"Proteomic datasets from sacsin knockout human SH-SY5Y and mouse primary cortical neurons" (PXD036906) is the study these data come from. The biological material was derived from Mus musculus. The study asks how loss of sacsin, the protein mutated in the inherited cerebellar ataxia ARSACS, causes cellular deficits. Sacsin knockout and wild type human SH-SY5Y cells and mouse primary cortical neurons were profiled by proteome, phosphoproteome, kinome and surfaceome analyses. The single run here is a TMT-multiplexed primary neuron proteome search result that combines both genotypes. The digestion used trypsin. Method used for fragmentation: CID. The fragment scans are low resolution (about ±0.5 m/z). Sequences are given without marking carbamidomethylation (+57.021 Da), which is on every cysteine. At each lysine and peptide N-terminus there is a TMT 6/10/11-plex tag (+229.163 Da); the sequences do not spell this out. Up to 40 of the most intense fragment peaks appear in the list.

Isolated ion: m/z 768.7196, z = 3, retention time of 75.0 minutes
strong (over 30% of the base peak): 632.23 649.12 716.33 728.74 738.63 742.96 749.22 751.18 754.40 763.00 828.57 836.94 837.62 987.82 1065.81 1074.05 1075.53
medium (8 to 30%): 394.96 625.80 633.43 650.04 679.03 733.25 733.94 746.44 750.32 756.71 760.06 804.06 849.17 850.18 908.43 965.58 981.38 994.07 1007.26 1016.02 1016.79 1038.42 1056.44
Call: TWDRPLPTCVAECGGTVR (near certain, 99%)
Intensity explained: 38%
Bonds covered: 10 of 17
Protein match: CUB and Sushi multiple domains 2 (Csmd2, V9GX34)
Residues: 1304-1321
Species: Mus musculus
Stretches of unproven order: W2-D3, P5-C9, A11-E12
Peak identities: 394.96 = b4++ | 632.23 = b3+ | 649.12 = y6+ | 650.04 = y6+ M+1 | 679.03 = b9++ | 728.74 = b10++ | 828.57 = b12++ | 836.94 = y15++ | 849.17 = y8+ | 908.43 = b13++ | 965.58 = b15++ | 981.38 = b6-NH3+ | 987.82 = y17++ | 1016.02 = b16++ | 1056.44 = b17-H2O++ | 1065.81 = b17++